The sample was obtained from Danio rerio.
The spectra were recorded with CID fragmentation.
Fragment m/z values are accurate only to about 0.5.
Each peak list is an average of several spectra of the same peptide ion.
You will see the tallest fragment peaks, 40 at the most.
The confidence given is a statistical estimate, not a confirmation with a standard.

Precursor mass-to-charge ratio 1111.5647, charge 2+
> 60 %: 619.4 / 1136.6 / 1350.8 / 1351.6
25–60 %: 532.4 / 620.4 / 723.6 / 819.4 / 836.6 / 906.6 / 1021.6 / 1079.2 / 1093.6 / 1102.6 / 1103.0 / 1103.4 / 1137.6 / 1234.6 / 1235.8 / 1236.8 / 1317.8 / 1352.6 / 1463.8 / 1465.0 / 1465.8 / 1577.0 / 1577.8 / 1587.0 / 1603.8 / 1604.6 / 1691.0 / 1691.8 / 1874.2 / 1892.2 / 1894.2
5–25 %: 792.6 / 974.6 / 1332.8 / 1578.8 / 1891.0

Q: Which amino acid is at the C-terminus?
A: Lysine (K)

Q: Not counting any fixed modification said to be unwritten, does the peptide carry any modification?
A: No, none to report.

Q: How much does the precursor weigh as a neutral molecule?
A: Computed: 2221.115 Da. Method: (m/z − 1.00728) × 2.

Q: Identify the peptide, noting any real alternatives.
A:
#1 VMSTGAVLLDVDDSSLSSIGQK (prob. 99%)

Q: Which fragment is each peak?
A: {"532.4": "y5", "619.4": "y6", "819.4": "y8", "906.6": "y9", "1021.6": "y10", "1136.6": "y11", "1235.8": "y12", "1350.8": "y13", "1463.8": "y14", "1577.0": "y15", "1603.8": "b16", "1691.0": "b17", "1891.0": "b19", "1332.8": "y13-H2O", "723.6": "y14-H2O²⁺", "1103.0": "prec-H2O²⁺", "620.4": "y6 13C", "1137.6": "y11 13C", "1236.8": "y12 13C", "1465.0": "y14 13C", "1892.2": "b19 13C"}

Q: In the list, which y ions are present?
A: y5, y6, y8, y9, y10, y11, y12, y13, y14 and y15.

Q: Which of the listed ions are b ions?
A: b16, b17 and b19.

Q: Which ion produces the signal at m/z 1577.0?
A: The ion y15 accounts for m/z 1577.0: the last 15 residues (LLDVDDSSLSSIGQK), charge 1+.